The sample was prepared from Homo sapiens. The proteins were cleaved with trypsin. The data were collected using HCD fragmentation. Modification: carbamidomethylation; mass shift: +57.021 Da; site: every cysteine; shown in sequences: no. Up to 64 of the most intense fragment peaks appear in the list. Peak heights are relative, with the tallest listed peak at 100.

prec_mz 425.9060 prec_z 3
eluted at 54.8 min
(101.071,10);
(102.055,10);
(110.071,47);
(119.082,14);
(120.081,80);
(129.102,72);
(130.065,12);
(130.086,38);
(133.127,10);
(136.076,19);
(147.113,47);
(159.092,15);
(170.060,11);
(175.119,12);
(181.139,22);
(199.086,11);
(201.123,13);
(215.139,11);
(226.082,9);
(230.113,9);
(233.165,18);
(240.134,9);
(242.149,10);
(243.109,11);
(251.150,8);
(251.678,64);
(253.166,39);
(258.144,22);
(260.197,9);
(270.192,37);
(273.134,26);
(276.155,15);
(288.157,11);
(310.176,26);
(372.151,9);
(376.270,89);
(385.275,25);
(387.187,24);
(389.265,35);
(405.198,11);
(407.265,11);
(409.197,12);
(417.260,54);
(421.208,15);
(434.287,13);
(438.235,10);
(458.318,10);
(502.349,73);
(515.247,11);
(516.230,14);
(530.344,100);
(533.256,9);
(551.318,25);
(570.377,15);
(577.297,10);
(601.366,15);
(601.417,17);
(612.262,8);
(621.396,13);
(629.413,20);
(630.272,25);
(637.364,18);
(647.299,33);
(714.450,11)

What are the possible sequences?
LRFIVNQEEK
Estimated confidence: 99%

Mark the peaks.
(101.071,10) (Imm-Q);
(102.055,10) (Imm-E);
(110.071,47) (?);
(119.082,14) (?);
(120.081,80) (Imm-F);
(129.102,72) (y1-H2O);
(130.065,12) (?);
(130.086,38) (y1-NH3);
(133.127,10) (?);
(136.076,19) (?);
(147.113,47) (y1);
(159.092,15) (?);
(170.060,11) (?);
(175.119,12) (?);
(181.139,22) (?);
(199.086,11) (?);
(201.123,13) (?);
(215.139,11) (?);
(226.082,9) (?);
(230.113,9) (?);
(233.165,18) (?);
(240.134,9) (?);
(242.149,10) (?);
(243.109,11) (NQ internal);
(251.150,8) (?);
(251.678,64) (?);
(253.166,39) (b2-NH3);
(258.144,22) (y2-H2O);
(260.197,9) (?);
(270.192,37) (b2);
(273.134,26) (?);
(276.155,15) (y2);
(288.157,11) (?);
(310.176,26) (?);
(372.151,9) (NQE internal);
(376.270,89) (?);
(385.275,25) (?);
(387.187,24) (y3-H2O);
(389.265,35) (a3);
(405.198,11) (y3);
(407.265,11) (?);
(409.197,12) (?);
(417.260,54) (b3);
(421.208,15) (?);
(434.287,13) (?);
(438.235,10) (?);
(458.318,10) (?);
(502.349,73) (a4);
(515.247,11) (y4-H2O);
(516.230,14) (y4-NH3);
(530.344,100) (b4);
(533.256,9) (y4);
(551.318,25) (?);
(570.377,15) (?);
(577.297,10) (?);
(601.366,15) (?);
(601.417,17) (a5);
(612.262,8) (?);
(621.396,13) (?);
(629.413,20) (b5);
(630.272,25) (y5-NH3);
(637.364,18) (?);
(647.299,33) (y5);
(714.450,11) (?)